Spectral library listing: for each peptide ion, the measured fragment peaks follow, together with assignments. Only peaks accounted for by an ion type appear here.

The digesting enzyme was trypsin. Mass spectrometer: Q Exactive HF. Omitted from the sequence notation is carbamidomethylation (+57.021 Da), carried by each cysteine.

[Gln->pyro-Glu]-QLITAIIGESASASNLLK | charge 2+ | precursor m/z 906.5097
129.102 [14] = y1-H2O+, 130.087 [3] = y1-NH3+, 147.113 [5] = y1+, 173.092 [3] = int(TA), 260.197 [6] = y2+
338.208 [7] = b3+, 421.244 [69] = b4-H2O+, 439.256 [19] = b4+, 487.324 [9] = y4+, 492.282 [100] = b5-H2O+
510.292 [59] = b5+, 623.376 [44] = b6+, 645.394 [8] = y6+, 732.423 [10] = y7+, 736.461 [12] = b7+
803.461 [7] = y8+, 890.490 [23] = y9+, 1019.535 [14] = y10+, 1076.559 [75] = y11+, 1189.642 [63] = y12+
1302.730 [17] = y13+, 1373.759 [9] = y14+
Confidence: 0.99

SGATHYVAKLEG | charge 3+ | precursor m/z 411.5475
136.076 [100] = immonium Y, 145.061 [43] = b2+, 187.071 [56] = y2-H2O+, 310.151 [21] = int(ATH), 367.173 [19] = int(GATH)
446.261 [19] = y4+, 458.748 [43] = y8++, 509.271 [18] = y9++, 517.298 [37] = y5+, 535.785 [16] = y10-H2O++
544.790 [15] = y10++, 573.301 [39] = y11++, 616.366 [20] = y6+, 779.432 [36] = y7+
Confidence: 0.99

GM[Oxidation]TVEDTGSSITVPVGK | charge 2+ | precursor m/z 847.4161
129.102 [60] = y1-H2O+, 147.113 [4] = y1+, 186.123 [3] = y2-H2O+, 204.134 [13] = y2+, 205.064 [9] = b2+
242.113 [4] = b3-CH4SO+, 254.150 [2] = int(PVG), 288.101 [13] = b3-H2O+, 306.111 [12] = b3+, 382.244 [5] = y4-H2O+
387.170 [11] = b4-H2O+, 400.255 [100] = y4+, 499.322 [7] = y5+, 600.372 [7] = y6+, 800.485 [4] = y8+
887.516 [3] = y9+, 944.542 [11] = y10+, 1045.579 [7] = y11+, 1160.614 [13] = y12+, 1271.647 [4] = y13-H2O+
1276.564 [3] = b13-H2O+, 1289.656 [20] = y13+, 1388.729 [5] = y14+
Confidence: 0.99

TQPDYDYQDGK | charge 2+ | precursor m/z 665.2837
129.102 [3] = y1-H2O+, 136.076 [5] = immonium Y, 147.113 [2] = y1+, 186.124 [1] = y2-H2O+, 202.119 [5] = a2+
204.134 [9] = y2+, 212.103 [6] = b2-H2O+, 213.087 [15] = b2-NH3+, 230.114 [52] = b2+, 244.094 [1] = int(QD)
251.103 [2] = int(DY-CO), 279.098 [2] = int(DY), 292.128 [2] = int(YQ), 319.161 [5] = y3+, 376.151 [3] = int(PDY)
394.124 [1] = int(DYD), 407.156 [3] = int(DYQ), 429.209 [4] = y4-H2O+, 430.193 [3] = y4-NH3+, 447.220 [8] = y4+
491.178 [10] = int(PDYD), 522.182 [1] = int(DYQD), 541.727 [1] = y9-H2O++, 550.730 [32] = y9++, 605.756 [2] = y10-H2O++
610.284 [22] = y5+, 654.239 [7] = int(PDYDY), 725.310 [10] = y6+, 782.300 [6] = int(PDYDYQ), 888.372 [25] = y7+
1003.399 [14] = y8+, 1082.441 [7] = y9-H2O+, 1100.452 [100] = y9+, 1211.491 [1] = y10-NH3+, 1212.492 [1] = y10-NH3+ isotope
Confidence: 0.99

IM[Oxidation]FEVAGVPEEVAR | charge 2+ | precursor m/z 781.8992
120.081 [26] = immonium F, 175.119 [12] = y1+, 197.128 [9] = b2-CH4SO+, 261.126 [62] = b2+, 345.222 [9] = y3+
376.186 [11] = int(FEV), 408.195 [19] = b3+, 424.153 [11] = int(M[Oxidation]FE), 523.220 [9] = int(M[Oxidation]FEV), 537.237 [19] = b4+
700.361 [94] = y6+, 707.336 [9] = b6+, 725.352 [20] = y13++, 799.431 [14] = y7+, 856.451 [69] = y8+
927.487 [100] = y9+, 1026.556 [62] = y10+, 1155.603 [28] = y11+, 1302.666 [85] = y12+
Confidence: 0.99